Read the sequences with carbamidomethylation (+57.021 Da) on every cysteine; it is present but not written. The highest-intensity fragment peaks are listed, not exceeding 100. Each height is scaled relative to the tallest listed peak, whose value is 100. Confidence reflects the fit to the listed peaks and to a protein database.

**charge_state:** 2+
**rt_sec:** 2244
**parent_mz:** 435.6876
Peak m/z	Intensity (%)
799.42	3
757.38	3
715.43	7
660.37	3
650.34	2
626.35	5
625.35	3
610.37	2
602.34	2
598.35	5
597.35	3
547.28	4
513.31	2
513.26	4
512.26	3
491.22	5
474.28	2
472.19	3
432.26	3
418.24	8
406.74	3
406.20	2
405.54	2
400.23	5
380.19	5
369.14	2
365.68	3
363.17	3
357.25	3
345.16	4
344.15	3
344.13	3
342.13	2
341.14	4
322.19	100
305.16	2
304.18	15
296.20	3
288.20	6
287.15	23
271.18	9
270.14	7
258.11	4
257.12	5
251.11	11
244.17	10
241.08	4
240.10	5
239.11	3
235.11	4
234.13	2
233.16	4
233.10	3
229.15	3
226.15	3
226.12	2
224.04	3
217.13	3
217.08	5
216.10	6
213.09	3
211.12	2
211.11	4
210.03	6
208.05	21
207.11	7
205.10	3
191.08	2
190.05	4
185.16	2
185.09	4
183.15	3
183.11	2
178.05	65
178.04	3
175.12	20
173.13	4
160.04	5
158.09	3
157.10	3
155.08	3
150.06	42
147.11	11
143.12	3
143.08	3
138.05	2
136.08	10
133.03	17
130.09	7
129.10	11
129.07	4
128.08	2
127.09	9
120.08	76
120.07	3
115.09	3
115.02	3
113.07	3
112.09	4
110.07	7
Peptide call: FSQQETM
Confidence: 70%
Close rivals: -
Fragment matches:
| m/z | ion |
|---|---|
| 120.08 | immonium F |
| 150.06 | y1 |
| 207.11 | a2 |
| 233.10 | y2-H2O |
| 235.11 | b2 |
| 251.11 | y2 |
| 344.15 | internal-SQQ |
| 345.16 | b3-H2O |
| 363.17 | b3 |
| 491.22 | b4 |

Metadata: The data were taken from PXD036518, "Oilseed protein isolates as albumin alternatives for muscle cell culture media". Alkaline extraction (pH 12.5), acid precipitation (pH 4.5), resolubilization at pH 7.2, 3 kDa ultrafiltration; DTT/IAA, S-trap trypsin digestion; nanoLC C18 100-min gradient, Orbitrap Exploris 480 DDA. Sample details: organism: Brassica napus; material: rapeseed protein isolate; extract: alkaline extraction, acid precipitation, soluble at pH 7.2, ultrafiltration 3 kDa. Proteins were digested with trypsin. Peptides were fragmented with HCD and the spectra were recorded on Orbitrap Exploris 480.